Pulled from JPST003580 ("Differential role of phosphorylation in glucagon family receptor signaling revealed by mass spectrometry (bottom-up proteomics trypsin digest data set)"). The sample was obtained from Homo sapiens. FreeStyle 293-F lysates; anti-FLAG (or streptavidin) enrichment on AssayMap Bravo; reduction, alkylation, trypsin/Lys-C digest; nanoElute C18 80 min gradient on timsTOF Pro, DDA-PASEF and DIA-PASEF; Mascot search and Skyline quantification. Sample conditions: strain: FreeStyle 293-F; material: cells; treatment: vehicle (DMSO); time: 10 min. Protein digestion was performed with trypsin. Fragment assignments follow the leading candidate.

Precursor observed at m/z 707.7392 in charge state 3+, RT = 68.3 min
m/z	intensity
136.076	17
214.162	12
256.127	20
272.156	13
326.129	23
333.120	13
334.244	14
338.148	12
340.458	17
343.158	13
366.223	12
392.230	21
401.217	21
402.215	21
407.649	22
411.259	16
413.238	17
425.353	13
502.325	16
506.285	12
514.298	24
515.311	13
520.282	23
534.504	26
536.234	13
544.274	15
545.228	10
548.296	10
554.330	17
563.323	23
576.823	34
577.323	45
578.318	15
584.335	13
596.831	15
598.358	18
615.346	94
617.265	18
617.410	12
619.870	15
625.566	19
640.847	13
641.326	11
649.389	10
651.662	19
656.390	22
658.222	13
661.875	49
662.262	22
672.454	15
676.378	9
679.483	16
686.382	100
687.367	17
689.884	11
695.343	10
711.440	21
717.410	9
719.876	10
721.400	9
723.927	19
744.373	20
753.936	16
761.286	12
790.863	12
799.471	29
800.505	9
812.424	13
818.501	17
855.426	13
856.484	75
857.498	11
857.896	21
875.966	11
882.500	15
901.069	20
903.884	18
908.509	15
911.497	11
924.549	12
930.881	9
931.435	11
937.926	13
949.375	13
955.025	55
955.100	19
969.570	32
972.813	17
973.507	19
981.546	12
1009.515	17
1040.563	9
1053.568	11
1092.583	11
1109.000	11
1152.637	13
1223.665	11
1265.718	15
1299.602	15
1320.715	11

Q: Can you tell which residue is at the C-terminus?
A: Arginine, written R.

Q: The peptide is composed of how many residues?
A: Number of residues: 19.

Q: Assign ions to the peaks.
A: 401.22 [y3 +PER]; 514.30 [y4 +L]; 615.35 [y5 +T]; 686.38 [y6 +A]; 799.47 [y7 +L]; 856.48 [y8 +G]; 969.57 [y9 +L]; 723.93 [y13^2]; 955.03 [y17^2]; 520.28 [b9^2]; 1152.64 [b10 +L]; 576.82 [b10^2]; 1265.72 [b11 +L]; 661.88 [b12^2 +G]; 753.94 [b14^2 +LA]; 136.08 [imm Y]; 577.32 [b10^2 isotope]

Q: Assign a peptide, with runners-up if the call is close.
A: LVEGLYLHNLLGLATLPER (prob. 99%)

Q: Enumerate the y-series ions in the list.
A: y3, y4, y5, y6, y7, y8, y9, y13 and y17.